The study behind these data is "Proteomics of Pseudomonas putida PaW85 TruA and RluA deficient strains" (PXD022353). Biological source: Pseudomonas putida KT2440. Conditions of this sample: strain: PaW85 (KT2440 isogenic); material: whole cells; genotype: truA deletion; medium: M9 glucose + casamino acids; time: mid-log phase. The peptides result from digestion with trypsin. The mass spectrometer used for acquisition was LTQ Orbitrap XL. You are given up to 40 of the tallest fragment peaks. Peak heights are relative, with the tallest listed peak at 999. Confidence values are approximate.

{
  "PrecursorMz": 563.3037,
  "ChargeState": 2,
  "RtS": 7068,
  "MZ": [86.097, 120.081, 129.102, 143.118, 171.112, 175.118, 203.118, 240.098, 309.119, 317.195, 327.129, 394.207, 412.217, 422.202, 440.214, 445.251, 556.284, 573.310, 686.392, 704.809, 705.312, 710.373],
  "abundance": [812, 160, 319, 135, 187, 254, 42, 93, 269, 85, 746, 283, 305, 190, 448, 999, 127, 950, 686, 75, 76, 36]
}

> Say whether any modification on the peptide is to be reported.
Yes, as follows: cyclisation to pyroglutamate on the N-terminus.

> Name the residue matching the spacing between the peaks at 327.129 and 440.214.
Measured gap 113.085 versus residue mass 113.084: a match to leucine or isoleucine (L/I).

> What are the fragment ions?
{"y1 +R": 175.118, "y3 +AA": 317.195, "y5 +GA": 445.251, "y6 +Q": 573.310, "y7 +L": 686.392, "b2 +(pyro)-QQ": 240.098, "b3 +S": 327.129, "b4 +L": 440.214, "y6-NH3": 556.284, "b3-H2O": 309.119, "b4-H2O": 422.202, "a4": 412.217, "imm L/I": 86.097}

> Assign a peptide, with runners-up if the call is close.
1. (pyro)-QQSLLQGAAAR 0.99

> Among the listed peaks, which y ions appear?
y1, y3, y5, y6 and y7.

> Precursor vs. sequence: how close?
Compared with the calculated m/z (563.3042), the error amounts to -0.9 ppm.

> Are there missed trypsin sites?
No.